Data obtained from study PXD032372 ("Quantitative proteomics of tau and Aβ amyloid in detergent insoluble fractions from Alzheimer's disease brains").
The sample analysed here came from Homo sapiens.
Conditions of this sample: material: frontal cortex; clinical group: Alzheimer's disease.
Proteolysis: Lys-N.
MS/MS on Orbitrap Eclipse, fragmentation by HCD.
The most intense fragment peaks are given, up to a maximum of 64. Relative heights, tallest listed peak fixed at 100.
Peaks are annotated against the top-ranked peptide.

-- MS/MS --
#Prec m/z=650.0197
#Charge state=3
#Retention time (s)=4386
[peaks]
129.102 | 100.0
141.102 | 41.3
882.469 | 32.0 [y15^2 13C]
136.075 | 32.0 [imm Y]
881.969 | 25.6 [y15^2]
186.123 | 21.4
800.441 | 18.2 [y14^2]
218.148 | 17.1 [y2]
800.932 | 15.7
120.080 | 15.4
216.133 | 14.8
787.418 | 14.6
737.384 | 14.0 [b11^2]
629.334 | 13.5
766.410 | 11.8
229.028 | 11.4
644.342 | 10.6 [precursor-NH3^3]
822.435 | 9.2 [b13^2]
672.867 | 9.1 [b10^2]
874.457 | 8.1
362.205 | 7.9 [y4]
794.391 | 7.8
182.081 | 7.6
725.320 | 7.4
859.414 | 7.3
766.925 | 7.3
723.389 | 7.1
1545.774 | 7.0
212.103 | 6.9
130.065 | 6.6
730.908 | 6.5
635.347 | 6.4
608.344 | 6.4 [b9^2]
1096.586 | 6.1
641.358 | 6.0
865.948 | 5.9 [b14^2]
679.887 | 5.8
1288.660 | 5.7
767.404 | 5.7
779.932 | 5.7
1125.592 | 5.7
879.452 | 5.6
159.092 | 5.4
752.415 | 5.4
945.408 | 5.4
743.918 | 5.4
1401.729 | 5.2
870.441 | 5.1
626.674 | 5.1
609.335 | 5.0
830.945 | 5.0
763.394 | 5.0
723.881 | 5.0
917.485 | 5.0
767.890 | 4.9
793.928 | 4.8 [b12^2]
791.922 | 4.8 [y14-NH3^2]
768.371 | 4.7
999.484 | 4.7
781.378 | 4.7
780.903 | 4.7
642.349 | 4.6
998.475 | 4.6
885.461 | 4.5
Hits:
* K(+57.02)YNQLLRIEEELGSKA, probability 0.60
* (+57.02)-KYNQLLRIEEELGSKA, probability 0.30
Too few site-determining ions to place the modification firmly.
From protein: Alpha-enolase (ENO1, P06733)
Position in protein: 406-421
Protein's organism: Homo sapiens
Observed mass: 1947.037 Da